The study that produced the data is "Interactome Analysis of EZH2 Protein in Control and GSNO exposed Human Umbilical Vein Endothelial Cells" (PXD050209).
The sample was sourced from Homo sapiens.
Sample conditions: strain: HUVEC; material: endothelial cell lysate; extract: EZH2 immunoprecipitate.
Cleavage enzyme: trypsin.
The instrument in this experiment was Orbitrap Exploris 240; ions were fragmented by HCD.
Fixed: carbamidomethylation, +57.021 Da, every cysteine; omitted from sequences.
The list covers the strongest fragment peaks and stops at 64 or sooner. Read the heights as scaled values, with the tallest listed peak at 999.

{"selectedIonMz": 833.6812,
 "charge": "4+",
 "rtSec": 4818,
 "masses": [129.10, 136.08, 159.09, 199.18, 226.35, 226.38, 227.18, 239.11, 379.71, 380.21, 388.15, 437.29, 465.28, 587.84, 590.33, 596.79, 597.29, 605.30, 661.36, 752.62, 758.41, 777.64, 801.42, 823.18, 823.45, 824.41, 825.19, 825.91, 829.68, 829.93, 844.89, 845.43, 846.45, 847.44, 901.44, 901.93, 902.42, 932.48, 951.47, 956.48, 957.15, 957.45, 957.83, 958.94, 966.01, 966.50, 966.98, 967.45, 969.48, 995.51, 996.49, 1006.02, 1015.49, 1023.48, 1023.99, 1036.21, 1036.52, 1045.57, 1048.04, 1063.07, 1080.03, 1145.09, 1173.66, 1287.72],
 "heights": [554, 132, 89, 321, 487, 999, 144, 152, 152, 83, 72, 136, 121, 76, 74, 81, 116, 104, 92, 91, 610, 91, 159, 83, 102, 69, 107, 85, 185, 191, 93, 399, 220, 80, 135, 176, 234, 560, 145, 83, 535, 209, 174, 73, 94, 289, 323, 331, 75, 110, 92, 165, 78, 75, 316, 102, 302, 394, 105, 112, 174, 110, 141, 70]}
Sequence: IITHPNFNGNTLDNDIMLIKLSSPATLNSR and a sodium ion in place of a proton (+21.982 Da), position not fixed by the fragments [0.40]
What each peak is: 758.41: y7 | 932.48: y9 | 1045.57: y10 | 199.18: a2 | 1080.03: b19 2+ | 379.71: y7 2+ | 227.18: b2 | 1173.66: y11 | 437.29: a4 | 901.44: b16 2+ | 465.28: b4 | 597.29: b11-NH3 2+ isotope | 605.30: b11 2+ | 823.45: b7 | 844.89: b15 2+ | 661.36: y6 | 956.48: y26 3+ | 596.79: b11-NH3 2+ | 590.33: y5